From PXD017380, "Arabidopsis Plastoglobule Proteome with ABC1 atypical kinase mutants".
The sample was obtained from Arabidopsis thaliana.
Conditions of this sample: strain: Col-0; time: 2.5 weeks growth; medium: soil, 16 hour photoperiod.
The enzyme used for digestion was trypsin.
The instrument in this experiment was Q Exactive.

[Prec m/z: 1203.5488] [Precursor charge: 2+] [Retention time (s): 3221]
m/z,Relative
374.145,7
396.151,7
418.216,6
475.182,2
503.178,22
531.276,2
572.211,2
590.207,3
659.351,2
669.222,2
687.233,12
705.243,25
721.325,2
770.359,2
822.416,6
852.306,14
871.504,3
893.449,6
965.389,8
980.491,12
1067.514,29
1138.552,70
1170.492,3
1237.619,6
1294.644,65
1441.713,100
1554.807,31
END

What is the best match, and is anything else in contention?
[Gln->pyro-Glu]-QDFESDFIFGVASSAYQIEGGR
Probability correct: 0.99
Lower-ranked matches: none close

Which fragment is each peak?
y6 (659.351), y7 (822.416), y8 (893.449), y9 (980.491), y10 (1067.514), y11 (1138.552), y12 (1237.619), y13 (1294.644), y14 (1441.713), y15 (1554.807), b4 (503.178), b5 (590.207), b6 (705.243), b7 (852.306), b8 (965.389), b6-H2O (687.233), a4 (475.182)